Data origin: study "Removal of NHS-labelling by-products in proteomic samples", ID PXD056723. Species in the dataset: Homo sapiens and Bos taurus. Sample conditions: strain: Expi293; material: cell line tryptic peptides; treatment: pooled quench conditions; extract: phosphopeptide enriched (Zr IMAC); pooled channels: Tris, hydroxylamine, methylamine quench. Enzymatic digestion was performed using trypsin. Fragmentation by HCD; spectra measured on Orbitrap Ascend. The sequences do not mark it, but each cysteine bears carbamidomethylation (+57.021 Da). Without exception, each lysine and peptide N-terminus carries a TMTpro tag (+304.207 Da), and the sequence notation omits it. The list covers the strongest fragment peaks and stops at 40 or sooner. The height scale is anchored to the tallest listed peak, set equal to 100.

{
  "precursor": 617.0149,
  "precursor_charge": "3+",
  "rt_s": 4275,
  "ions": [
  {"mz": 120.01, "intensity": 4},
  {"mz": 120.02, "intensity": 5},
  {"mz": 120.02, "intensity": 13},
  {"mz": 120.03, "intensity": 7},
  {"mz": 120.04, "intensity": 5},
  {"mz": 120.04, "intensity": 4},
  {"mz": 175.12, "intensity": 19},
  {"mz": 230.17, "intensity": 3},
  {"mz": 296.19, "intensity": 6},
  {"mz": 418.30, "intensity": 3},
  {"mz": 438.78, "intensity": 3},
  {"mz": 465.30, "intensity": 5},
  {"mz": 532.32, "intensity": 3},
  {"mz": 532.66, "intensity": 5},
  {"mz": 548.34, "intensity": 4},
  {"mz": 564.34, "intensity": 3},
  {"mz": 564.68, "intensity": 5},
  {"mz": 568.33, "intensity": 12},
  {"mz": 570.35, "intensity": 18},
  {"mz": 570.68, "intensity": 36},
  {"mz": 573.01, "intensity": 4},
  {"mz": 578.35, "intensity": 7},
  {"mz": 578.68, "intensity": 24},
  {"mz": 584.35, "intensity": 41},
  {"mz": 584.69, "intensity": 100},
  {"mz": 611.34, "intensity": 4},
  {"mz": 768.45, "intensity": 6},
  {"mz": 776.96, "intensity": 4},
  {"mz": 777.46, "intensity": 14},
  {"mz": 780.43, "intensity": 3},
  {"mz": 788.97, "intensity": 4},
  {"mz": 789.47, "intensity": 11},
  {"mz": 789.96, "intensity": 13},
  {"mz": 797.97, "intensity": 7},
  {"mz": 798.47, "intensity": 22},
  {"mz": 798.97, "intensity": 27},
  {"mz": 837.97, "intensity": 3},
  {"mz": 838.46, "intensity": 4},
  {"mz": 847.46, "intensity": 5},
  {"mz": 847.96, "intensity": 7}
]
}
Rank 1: LLLERPS[+79.9663]PIRDR 0.90
Mods: phosphorylation on S7
Calculated mass: 1848.0307 Da
Precursor error: -4.2 ppm
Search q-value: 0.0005
Measured neutral mass: 1848.023 Da
Order not fixed by the main ion series: L2-R5, P6-D11
Peak assignments: {"175.12": "y1", "418.30": "b1", "465.30": "b5^2", "548.34": "b7-H3PO4^2", "584.35": "prec-H3PO4^3", "611.34": "prec-NH3^3", "788.97": "b11-H3PO4^2", "837.97": "b11^2"}